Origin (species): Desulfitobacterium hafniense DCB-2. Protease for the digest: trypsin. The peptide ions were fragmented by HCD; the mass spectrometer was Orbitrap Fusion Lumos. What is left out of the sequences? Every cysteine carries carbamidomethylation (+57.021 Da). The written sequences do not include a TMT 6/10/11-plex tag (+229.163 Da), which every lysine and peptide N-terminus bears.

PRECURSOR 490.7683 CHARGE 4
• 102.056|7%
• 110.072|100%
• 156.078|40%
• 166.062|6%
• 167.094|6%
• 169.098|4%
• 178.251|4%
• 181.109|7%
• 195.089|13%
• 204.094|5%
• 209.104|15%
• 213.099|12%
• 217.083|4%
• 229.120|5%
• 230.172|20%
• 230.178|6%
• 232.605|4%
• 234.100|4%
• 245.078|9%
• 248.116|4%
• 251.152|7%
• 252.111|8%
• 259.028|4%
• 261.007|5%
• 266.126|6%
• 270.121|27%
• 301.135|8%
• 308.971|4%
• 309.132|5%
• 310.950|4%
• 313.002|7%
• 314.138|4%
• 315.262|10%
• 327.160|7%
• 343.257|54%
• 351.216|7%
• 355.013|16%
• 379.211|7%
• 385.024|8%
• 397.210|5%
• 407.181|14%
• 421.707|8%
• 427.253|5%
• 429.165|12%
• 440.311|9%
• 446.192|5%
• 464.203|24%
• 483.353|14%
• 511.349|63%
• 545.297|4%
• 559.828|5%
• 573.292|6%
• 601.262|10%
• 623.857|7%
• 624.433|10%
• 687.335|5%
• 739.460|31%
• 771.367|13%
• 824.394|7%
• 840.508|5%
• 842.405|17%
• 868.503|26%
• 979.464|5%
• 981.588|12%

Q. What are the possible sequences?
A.
  LPALDEIHAGLHGHGGH | 99%

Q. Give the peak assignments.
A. 102.056 immonium E | 110.072 immonium H | 156.078 y1 | 169.098 internal PA | 181.109 internal HA-CO | 195.089 y2-H2O | 204.094 y4++ | 209.104 internal HA | 213.099 y2 | 217.083 internal DE-CO | 229.120 internal LD | 230.172 intact tag | 232.605 y5++ | 245.078 internal DE | 251.152 internal IH | 252.111 y3-H2O | 266.126 internal HAG | 270.121 y3 | 301.135 y6++ | 309.132 internal GHGG | 315.262 a1 | 327.160 y10+++ | 343.257 b1 | 379.211 internal IHAG | 397.210 internal PALD | 407.181 y4 | 421.707 y9++ | 440.311 b2 | 464.203 y5 | 483.353 a3 | 511.349 b3 | 559.828 b8++ | 601.262 y6 | 623.857 b10++ | 624.433 b4 | 739.460 b5 | 771.367 y8 | 840.508 a6 | 842.405 y9 | 868.503 b6 | 979.464 y10 | 981.588 b7

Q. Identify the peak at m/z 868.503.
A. The annotation at m/z 868.503 is b6, which stands for the first 6 residues (LPALDE), charge 1+.